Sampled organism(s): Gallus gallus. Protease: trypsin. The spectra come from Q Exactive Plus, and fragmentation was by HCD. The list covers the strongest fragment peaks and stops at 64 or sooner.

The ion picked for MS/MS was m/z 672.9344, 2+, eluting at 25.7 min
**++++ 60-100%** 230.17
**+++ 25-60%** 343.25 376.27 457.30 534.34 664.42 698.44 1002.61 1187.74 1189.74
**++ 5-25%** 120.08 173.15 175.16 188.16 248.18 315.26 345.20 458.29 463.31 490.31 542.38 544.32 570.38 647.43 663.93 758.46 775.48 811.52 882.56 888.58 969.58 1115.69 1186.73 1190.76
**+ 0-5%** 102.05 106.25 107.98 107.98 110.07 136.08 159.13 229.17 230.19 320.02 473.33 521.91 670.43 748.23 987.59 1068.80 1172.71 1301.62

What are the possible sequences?
[+229.1629]-LNLQLASK[+229.1629]
Est. probability: 0.99

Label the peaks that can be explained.
230.17  whole tag
315.26  a1
343.25  b1
376.27  y1
457.30  b2
463.31  y2
534.34  y3
542.38  a3
570.38  b3
647.43  y4
663.93  prec-H2O++
664.42  prec-NH3++
698.44  b4
758.46  y5-NH3
775.48  y5
811.52  b5
882.56  b6
1002.61  y7

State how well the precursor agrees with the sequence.
We calculate m/z 672.9344, so the error is 0.0 ppm.